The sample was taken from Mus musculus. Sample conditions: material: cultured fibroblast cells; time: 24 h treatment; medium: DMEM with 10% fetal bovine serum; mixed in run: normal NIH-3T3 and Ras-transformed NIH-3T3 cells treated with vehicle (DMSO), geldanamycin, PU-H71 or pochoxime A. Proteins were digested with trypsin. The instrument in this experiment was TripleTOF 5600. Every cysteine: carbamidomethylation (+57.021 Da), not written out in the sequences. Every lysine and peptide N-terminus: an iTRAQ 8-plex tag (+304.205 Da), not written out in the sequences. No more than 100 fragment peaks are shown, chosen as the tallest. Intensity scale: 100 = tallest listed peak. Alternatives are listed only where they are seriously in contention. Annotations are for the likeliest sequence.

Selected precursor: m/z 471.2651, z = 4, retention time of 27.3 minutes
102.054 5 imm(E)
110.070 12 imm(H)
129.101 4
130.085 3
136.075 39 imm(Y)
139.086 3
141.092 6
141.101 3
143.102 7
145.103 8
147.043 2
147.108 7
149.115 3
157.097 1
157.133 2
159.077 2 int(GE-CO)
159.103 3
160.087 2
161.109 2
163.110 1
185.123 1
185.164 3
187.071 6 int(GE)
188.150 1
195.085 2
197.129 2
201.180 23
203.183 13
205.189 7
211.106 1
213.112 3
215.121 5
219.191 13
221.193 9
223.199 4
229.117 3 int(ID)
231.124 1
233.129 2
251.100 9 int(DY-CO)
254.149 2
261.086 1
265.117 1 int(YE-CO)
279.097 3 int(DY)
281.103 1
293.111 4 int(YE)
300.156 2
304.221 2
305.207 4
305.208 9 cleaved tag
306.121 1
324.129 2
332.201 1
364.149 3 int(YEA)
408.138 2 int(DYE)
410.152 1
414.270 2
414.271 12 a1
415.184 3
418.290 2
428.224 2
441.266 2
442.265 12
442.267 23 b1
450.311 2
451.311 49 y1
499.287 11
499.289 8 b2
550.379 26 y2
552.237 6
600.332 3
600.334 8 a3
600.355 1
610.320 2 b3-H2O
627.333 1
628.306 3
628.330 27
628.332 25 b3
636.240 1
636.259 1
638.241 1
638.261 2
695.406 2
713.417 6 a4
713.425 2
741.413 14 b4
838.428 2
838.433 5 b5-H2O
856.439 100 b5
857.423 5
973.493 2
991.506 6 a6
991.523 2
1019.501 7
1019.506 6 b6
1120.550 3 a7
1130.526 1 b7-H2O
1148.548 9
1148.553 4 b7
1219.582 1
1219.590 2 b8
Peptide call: HGEIDYEAIVK
P(correct): 99%
Modified residues: only the fixed ones; Explained intensity: 59%; Bond coverage: 10 of 10; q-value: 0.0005; Species: Mus musculus; Precursor neutral mass: 1881.031 Da; Order not fixed by the main ion series: none